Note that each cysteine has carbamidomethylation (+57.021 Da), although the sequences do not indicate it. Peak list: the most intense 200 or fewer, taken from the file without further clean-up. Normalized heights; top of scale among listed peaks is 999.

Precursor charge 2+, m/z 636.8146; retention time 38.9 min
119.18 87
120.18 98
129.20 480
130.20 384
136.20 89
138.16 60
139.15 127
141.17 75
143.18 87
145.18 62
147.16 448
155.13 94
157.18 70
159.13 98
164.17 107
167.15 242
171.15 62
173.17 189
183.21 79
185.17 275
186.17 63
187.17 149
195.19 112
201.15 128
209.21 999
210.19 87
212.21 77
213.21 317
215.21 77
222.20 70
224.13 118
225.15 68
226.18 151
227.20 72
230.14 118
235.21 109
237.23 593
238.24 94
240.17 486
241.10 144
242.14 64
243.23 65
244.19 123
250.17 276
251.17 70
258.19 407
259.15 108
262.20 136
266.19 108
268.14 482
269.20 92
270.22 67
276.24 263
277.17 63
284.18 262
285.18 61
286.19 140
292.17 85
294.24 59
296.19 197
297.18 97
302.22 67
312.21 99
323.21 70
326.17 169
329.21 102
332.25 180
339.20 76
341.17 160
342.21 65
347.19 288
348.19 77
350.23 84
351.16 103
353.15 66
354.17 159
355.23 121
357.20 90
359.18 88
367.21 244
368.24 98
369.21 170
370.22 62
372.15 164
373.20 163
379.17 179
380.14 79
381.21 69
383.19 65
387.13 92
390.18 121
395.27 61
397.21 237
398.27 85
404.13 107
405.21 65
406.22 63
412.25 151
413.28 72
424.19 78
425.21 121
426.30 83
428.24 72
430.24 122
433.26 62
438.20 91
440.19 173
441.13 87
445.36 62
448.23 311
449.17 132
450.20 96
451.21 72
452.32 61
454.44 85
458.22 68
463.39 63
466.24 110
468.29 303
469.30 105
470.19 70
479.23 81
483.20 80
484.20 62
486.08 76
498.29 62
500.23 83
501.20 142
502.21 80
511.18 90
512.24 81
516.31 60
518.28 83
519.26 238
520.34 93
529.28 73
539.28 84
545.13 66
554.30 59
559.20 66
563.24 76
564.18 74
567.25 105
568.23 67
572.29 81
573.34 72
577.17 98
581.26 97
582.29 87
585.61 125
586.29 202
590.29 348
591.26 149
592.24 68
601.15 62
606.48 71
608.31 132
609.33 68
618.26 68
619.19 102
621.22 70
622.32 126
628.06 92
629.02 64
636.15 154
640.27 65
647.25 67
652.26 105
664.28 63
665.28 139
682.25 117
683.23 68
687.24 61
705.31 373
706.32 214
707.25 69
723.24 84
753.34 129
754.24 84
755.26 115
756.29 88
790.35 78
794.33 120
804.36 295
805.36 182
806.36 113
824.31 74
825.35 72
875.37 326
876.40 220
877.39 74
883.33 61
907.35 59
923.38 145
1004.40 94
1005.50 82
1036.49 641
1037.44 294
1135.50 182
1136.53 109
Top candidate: HVLEEFQQDK
Assignment confidence: 99%
Molecular formula: C56H85N15O19
Monoisotopic mass: 1271.6146 Da
Precursor error: +0.0 ppm
Explained intensity: 22%
Bond coverage: 9 of 9
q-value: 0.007
From protein: guanylate cyclase (PBANKA_0910300, A0A509ALT1)
Taxon: Plasmodium berghei
Precursor neutral mass: 1271.615 Da
Assignments:
| m/z | ion |
|---|---|
| 120.18 | F immonium |
| 129.20 | y1-H2O |
| 147.16 | y1 |
| 209.21 | a2 |
| 237.23 | b2 |
| 262.20 | y2 |
| 332.25 | b3-H2O |
| 350.23 | b3 |
| 390.18 | y3 |
| 479.23 | b4 |
| 518.28 | y4 |
| 590.29 | b5-H2O |
| 591.26 | b5-H2O iso1 |
| 608.31 | b5 |
| 609.33 | b5 iso1 |
| 628.06 | prec-H2O 2+ |
| 647.25 | y5-H2O |
| 665.28 | y5 |
| 755.26 | b6 |
| 794.33 | y6 |
| 883.33 | b7 |
| 923.38 | y7 |
| 1036.49 | y8 |
| 1037.44 | y8 iso1 |
| 1135.50 | y9 |
| 1136.53 | y9 iso1 |

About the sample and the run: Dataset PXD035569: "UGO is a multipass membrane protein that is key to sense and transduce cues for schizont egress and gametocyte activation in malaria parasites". This one is from Plasmodium berghei ANKA. Sample conditions: strain: ANKA; material: purified gametocytes; extract: co-immunoprecipitation, on-bead trypsin digest. Protein digestion was performed with trypsin. Data acquired on Orbitrap Fusion Lumos. Fragments were measured at unit resolution, so match them within 0.5 m/z.